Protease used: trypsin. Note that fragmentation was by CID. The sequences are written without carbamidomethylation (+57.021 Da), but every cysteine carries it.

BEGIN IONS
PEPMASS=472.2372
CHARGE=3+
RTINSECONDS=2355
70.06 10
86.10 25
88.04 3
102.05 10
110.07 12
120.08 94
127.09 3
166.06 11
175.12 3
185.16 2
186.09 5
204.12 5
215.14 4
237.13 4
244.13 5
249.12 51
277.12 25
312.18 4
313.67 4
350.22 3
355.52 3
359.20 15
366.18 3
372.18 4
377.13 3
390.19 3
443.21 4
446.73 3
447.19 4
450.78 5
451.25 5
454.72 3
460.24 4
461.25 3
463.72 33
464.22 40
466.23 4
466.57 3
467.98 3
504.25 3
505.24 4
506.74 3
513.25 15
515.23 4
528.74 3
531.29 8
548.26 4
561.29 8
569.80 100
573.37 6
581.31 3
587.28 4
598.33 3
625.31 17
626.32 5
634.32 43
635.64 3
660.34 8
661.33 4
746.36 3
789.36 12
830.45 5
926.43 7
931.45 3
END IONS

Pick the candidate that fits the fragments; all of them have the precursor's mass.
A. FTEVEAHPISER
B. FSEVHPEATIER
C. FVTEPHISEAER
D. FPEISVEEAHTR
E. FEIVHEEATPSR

Result: E, FEIVHEEATPSR. How many b and y ions does each candidate match? 2 for A, 1 for B, 2 for C, 2 for D and 12 for E.

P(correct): 99%
Fragment assignments:
y3: 359.20
y5: 531.29
y6: 660.34
y7: 789.36
y8: 926.43
y8(2+): 463.72
y9(2+): 513.25
y10(2+): 569.80
y11(2+): 634.32
b2: 277.12
b5: 626.32
b5(2+): 313.67
y8-H2O(2+): 454.72
y9-H2O(2+): 504.25
y10-NH3(2+): 561.29
y11-H2O(2+): 625.31
a2: 249.12
a5: 598.33
prec-H2O(3+): 466.23
internal-VH: 237.13
internal-IVH: 350.22
imm P: 70.06
imm L/I: 86.10
imm E: 102.05
imm H: 110.07
imm F: 120.08